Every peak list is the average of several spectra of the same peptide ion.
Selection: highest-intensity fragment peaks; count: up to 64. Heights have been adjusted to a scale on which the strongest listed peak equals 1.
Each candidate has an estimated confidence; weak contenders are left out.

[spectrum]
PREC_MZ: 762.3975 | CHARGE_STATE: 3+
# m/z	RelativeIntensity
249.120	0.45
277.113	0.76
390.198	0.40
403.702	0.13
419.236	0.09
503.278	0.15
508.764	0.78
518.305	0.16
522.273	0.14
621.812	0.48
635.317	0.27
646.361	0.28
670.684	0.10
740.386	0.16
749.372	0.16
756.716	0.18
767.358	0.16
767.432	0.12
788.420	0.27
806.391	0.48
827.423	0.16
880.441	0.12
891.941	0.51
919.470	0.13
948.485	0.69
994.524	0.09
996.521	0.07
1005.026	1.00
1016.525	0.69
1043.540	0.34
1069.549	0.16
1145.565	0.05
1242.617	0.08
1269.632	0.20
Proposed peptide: FELIERGPTPEPLC(+57.02)QVMLR
Certainty: secure
Monoisotopic mass: 2284.1708 Da
Share of listed intensity explained: 94%
Explained peaks: 249.120 (a2), 277.113 (b2), 390.198 (b3), 403.702 (y6^2+), 419.236 (y3), 503.278 (b4), 508.764 (y8^2+), 518.305 (y4), 522.273 (b9^2+), 621.812 (y10^2+), 635.317 (b11^2+), 646.361 (y5), 740.386 (b13^2+), 749.372 (y13^2+), 756.716 (prec-17^3+), 788.420 (b6), 806.391 (y6), 827.423 (y14^2+), 891.941 (y15^2+), 919.470 (y7), 948.485 (y16^2+), 996.521 (y17-17^2+), 1005.026 (y17^2+), 1016.525 (y8), 1043.540 (b9), 1069.549 (y18^2+), 1145.565 (y9), 1242.617 (y10), 1269.632 (b11)

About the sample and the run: This sample is of Zea mays origin. Ion dissociation was performed by CID.